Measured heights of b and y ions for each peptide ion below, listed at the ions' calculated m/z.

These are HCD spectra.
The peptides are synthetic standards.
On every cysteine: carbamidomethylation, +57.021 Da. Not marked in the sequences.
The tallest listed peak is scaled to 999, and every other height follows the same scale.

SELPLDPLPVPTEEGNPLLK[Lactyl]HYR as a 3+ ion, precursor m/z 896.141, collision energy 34
-----
175.12(220) y1+
217.08(705) b2+
330.17(142) b3+
338.18(125) y2+
394.72(29) y5++
427.22(68) b4+
475.24(207) y3+
499.79(184) y7++
540.30(42) b5+
655.33(44) b6+
675.36(332) y4+
714.37(43) y11++
764.89(28) y12++
788.44(246) y5+
813.42(999) y13++
862.95(64) y14++
865.47(49) b8+
901.53(96) y6+
911.48(397) y15++
968.02(48) y16++
998.58(641) y7+
1016.55(183) y17++
1074.06(55) y18++
1112.62(102) y8+
1169.64(208) y9+
1298.69(161) y10+
1427.73(86) y11+
1528.78(78) y12+
1625.83(778) y13+
1724.90(40) y14+
1821.95(170) y15+
-----

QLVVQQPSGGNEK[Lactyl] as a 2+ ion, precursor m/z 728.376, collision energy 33
-----
219.13(10) y1+
242.15(999) b2+
341.22(877) b3+
440.29(245) b4+
508.74(10) y9++
1016.46(315) y9+
1115.53(213) y10+
1214.60(78) y11+
-----

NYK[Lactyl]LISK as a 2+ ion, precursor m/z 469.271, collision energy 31
-----
147.11(508) y1+
234.14(687) y2+
278.11(77) b2+
330.72(15) y5++
347.23(336) y3+
412.25(272) y6++
460.31(435) y4+
478.23(299) b3+
591.31(83) b4+
660.43(999) y5+
704.40(18) b5+
823.49(168) y6+
-----

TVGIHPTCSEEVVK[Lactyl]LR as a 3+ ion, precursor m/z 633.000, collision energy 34
-----
175.12(391) y1+
201.12(448) b2+
258.14(86) b3+
288.20(238) y2+
294.20(73) y4++
343.73(27) y5++
488.32(514) y3+
508.29(214) b5+
587.39(999) y4+
655.81(70) b12++
686.46(581) y5+
706.39(26) b7+
815.50(527) y6+
944.54(137) y7+
1031.57(114) y8+
-----

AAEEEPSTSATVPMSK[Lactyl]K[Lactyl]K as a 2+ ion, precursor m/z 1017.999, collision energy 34
-----
143.08(92) b2+
147.11(32) y1+
272.12(109) b3+
347.23(96) y2+
401.17(102) b4+
530.21(57) b5+
547.34(46) y3+
634.38(101) y4+
862.47(999) y6+
961.54(103) y7+
1062.59(142) y8+
1133.62(72) y9+
1220.66(62) y10+
1321.70(39) y11+
1408.74(47) y12+
1505.79(268) y13+
-----

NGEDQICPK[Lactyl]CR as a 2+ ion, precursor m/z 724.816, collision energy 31
-----
172.07(834) b2+
175.12(999) y1+
301.11(992) b3+
416.14(424) b4+
544.20(569) b5+
574.76(109) y8++
632.32(38) y4+
639.28(45) y9++
657.28(224) b6+
1033.49(172) y7+
1148.52(350) y8+
-----

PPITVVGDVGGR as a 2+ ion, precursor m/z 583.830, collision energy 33
-----
175.12(445) y1+
195.11(214) b2+
289.16(67) y3+
308.20(96) b3+
330.18(190) y7++
388.23(868) y4+
409.24(111) b4+
503.26(62) y5+
560.28(363) y6+
659.35(578) y7+
758.42(412) y8+
779.43(85) b8+
859.46(999) y9+
972.55(344) y10+
1069.60(549) y11+
-----

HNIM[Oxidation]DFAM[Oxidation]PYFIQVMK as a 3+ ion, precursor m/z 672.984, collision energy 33
-----
147.11(456) y1+
252.11(274) b2+
278.15(233) y2+
314.13(219) b5++
365.19(102) b3+
377.22(184) y3+
387.67(156) b6++
423.18(103) b7++
505.28(238) y4+
512.23(162) b4+
513.28(136) y8++
618.36(235) y5+
627.26(999) b5+
765.43(384) y6+
774.32(547) b6+
845.36(970) b7+
883.42(72) y14++
928.50(238) y7+
992.40(230) b8+
1025.55(726) y8+
-----

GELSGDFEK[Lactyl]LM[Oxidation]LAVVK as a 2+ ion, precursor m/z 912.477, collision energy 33
-----
147.11(658) y1+
187.07(999) b2+
246.18(545) y2+
300.16(426) b3+
345.25(295) y3+
387.19(212) b4+
416.29(307) y4+
529.37(198) y5+
559.24(48) b6+
676.41(280) y6+
740.36(166) b13++
789.49(321) y7+
989.61(247) y8+
1118.65(159) y9+
1265.72(98) y10+
1437.77(79) y12+
-----

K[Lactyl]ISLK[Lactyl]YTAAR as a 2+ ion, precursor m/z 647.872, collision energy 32
-----
175.12(408) y1+
246.16(67) y2+
314.21(187) b2+
317.19(59) y3+
401.24(181) b3+
418.24(46) y4+
439.26(14) b6++
547.81(6) y9++
581.30(219) y5+
781.42(180) y6+
877.50(4) b6+
894.50(164) y7+
978.55(9) b7+
981.54(999) y8+
1049.59(11) b8+
1094.62(119) y9+
-----

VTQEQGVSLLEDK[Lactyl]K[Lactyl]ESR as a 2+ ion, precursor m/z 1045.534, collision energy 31
-----
175.12(999) y1+
262.15(262) y2+
329.18(339) b3+
391.19(334) y3+
458.22(324) b4+
586.28(225) b5+
591.31(389) y4+
643.30(231) b6+
752.90(238) y12++
791.43(449) y5+
829.41(131) b8+
850.44(177) b14++
906.45(65) y6+
945.48(42) y15++
996.00(361) y16++
1035.50(179) y7+
1148.58(326) y8+
1261.66(165) y9+
1348.70(764) y10+
1447.76(108) y11+
1504.79(153) y12+
1632.84(81) y13+
1761.89(136) y14+
-----

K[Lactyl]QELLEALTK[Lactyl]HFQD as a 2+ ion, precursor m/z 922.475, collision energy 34
-----
262.10(36) y2+
329.18(835) b2+
409.17(59) y3+
458.22(999) b3+
546.23(644) y4+
571.31(264) b4+
684.39(57) b5+
746.35(218) y5+
758.39(15) y12++
813.44(28) b6+
847.39(251) y6+
884.47(44) b7+
960.48(161) y7+
1031.52(302) y8+
1160.56(333) y9+
1273.64(204) y10+
1386.73(138) y11+
1515.77(219) y12+
-----